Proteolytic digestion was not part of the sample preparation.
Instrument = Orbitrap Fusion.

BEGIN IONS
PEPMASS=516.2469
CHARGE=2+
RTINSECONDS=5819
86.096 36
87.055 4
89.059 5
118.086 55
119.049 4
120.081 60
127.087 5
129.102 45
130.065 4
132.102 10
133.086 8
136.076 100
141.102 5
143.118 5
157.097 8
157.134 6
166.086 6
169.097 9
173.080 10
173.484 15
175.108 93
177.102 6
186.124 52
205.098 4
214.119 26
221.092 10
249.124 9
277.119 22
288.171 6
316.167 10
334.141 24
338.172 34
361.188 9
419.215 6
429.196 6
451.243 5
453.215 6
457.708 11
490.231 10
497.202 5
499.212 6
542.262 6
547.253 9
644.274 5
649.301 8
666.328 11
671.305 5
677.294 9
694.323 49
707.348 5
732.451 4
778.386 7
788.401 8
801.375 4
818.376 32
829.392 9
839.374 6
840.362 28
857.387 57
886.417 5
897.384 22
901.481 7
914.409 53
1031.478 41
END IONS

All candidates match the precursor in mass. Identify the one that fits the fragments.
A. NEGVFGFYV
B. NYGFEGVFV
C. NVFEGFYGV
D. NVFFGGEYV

Best fit: C
Matched ions (b and y): 4 for A, 2 for B, 13 for C and 6 for D.

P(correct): 99%
Annotated peaks: {"y1 +V": 118.09, "y2 +G": 175.11, "y3 +Y": 338.17, "y5 +GF": 542.26, "y6 +E": 671.31, "y7 +F": 818.38, "b2 +NV": 214.12, "b3 +F": 361.19, "b4 +E": 490.23, "b5 +G": 547.25, "b6 +F": 694.32, "b7 +Y": 857.39, "b8 +G": 914.41, "y2-H2O": 157.10, "b6-NH3": 677.29, "b7-H2O": 839.37, "b7-NH3": 840.36, "b8-NH3": 897.38, "a1": 87.06, "a2": 186.12, "a6": 666.33, "a7": 829.39, "a8": 886.42, "int. GF-CO": 177.10, "int. GF": 205.10, "int. YG": 221.09, "int. FE-CO": 249.12, "int. FE": 277.12, "int. FEG": 334.14, "int. EGFY": 497.20, "imm. F": 120.08, "imm. Y": 136.08}